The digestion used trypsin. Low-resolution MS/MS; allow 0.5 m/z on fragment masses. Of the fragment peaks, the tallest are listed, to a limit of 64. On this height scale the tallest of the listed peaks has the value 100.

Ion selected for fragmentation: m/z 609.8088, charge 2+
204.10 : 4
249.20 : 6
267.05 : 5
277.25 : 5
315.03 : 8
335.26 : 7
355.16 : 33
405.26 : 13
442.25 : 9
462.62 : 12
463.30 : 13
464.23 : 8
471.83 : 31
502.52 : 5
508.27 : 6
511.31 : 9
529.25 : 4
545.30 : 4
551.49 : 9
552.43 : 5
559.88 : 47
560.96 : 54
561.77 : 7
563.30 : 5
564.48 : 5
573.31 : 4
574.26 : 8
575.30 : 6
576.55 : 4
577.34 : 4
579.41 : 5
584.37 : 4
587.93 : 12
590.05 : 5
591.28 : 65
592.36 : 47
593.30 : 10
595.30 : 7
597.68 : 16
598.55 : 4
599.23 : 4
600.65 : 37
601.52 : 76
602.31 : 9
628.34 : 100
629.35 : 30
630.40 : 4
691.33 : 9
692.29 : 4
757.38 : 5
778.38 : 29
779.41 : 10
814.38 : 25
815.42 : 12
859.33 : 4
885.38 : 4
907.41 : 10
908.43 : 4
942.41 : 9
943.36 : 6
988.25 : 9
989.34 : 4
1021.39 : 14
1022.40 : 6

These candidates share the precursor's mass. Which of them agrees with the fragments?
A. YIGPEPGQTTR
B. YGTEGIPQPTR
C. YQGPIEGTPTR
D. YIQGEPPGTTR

YIQGEPPGTTR, candidate D. Matched ions (b and y): 6 for A, 3 for B, 2 for C and 10 for D.

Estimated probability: 99%
Peak annotations: 628.34 = y6+, 814.38 = y8+, 942.41 = y9+, 471.83 = y9++, 277.25 = b2+, 405.26 = b3+, 591.28 = b5+, 573.31 = b5-H2O+, 574.26 = b5-NH3+, 249.20 = a2+, 563.30 = a5+, 600.65 = parent-H2O++, 629.35 = y6+ isotope, 815.42 = y8+ isotope